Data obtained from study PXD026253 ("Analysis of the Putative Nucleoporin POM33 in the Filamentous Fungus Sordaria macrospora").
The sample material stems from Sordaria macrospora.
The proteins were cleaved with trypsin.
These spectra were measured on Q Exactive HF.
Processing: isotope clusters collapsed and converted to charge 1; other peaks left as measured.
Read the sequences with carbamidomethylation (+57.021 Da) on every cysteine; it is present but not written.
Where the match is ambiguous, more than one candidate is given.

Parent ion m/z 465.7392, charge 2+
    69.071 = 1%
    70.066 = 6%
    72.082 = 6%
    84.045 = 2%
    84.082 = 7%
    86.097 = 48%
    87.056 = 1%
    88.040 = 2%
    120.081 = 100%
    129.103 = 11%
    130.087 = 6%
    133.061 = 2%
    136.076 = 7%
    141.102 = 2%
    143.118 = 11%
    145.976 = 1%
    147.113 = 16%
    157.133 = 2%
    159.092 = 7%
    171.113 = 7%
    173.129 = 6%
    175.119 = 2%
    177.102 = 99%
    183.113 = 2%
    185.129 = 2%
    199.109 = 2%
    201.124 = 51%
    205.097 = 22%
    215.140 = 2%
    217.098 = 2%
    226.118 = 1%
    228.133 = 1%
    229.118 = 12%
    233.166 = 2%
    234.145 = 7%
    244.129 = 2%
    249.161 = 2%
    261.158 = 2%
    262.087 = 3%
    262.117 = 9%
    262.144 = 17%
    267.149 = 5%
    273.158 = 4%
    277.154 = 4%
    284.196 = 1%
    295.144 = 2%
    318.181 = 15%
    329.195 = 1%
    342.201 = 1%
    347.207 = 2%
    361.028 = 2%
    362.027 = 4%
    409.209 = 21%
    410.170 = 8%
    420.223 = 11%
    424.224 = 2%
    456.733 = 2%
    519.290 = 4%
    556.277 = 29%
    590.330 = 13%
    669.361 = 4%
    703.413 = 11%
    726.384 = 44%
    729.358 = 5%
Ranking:
- GFGIFFDK (99%)
Mods: none | Molecular formula: C47H63N9O11 | Calculated mass: 929.4647 Da | Precursor mass error: -0.9 ppm | Source protein: Uncharacterized protein (SMACR_01472, A0A8S8ZQB1) | Residues: 636-643 | Organism: Sordaria macrospora | Measured neutral mass: 929.464 Da | Order not shown by the fragments: G1-F2, F6-D7
Fragment assignments:
Imm-F	120.081
a(2)	177.102
Imm-L/I	86.097
y(6)	726.384
y(4)	556.277
b(2)	205.097
y(3)	409.209
y(1)	147.113
int. FGI	318.181
int. GI-CO	143.118
y(1)-H2O	129.103
b(3)	262.117
int. FFD	410.170
int. GI	171.113
Imm-K-NH3	84.082
y(1)-NH3	130.087
int. FF-CO	267.149
y(5)	669.361
y(2)-H2O	244.129
int. FF	295.144
prec-H2O 2+	456.733
int. IF	261.158
int. IF-CO	233.166
Imm-D	88.040